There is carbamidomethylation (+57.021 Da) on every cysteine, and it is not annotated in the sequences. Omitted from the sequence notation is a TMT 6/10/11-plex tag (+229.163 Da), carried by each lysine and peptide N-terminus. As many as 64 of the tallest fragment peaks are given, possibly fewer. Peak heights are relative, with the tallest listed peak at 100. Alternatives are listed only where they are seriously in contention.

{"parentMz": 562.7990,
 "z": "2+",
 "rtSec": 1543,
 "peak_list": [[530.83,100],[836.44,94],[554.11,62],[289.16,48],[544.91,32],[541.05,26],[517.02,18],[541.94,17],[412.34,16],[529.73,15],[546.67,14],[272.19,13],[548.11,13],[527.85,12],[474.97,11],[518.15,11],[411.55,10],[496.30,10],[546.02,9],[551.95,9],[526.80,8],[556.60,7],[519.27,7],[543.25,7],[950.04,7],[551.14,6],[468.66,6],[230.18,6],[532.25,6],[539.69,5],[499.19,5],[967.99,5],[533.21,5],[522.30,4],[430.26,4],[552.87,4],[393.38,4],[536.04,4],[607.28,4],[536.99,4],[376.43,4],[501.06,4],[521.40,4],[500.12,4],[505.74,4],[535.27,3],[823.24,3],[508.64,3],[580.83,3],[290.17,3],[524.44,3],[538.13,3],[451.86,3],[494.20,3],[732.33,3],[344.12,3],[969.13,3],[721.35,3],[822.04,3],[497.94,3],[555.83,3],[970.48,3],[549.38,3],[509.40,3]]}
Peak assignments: [(272.19, "y2-NH3"), (289.16, "y2"), (393.38, "b1"), (494.20, "b2"), (554.11, "precursor-H2O(2+)"), (607.28, "b3"), (721.35, "b4"), (732.33, "y6"), (836.44, "b5")]
Likeliest peptide: YTLNDNR
ID confidence: fairly high, 95%
PTMs: only the fixed ones
Elemental formula: C45[13C]4H78N13[15N]O16
Mass error: +0.9 ppm
From protein: Plexin-B1 (PLXNB1, O43157)
Position in protein: 1732-1738
Species: Homo sapiens

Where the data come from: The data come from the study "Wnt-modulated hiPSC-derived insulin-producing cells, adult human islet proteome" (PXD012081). In terms of species, the sample is from Homo sapiens. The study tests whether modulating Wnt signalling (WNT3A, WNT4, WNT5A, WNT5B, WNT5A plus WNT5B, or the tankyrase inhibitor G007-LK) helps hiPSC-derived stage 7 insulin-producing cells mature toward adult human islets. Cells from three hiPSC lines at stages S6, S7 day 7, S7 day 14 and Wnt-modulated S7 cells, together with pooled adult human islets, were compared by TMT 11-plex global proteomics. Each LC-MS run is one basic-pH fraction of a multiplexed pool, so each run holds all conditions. Experimental condition: run type: fraction series; material: hiPSC-derived pancreatic endocrine cells and adult pancreatic islets (mixed in TMT pool); extract: basic pH reversed-phase peptide fraction. Proteolysis was carried out with trypsin. Recorded with CID fragmentation (instrument: Orbitrap Fusion). Low-resolution MS/MS; allow 0.5 m/z on fragment masses.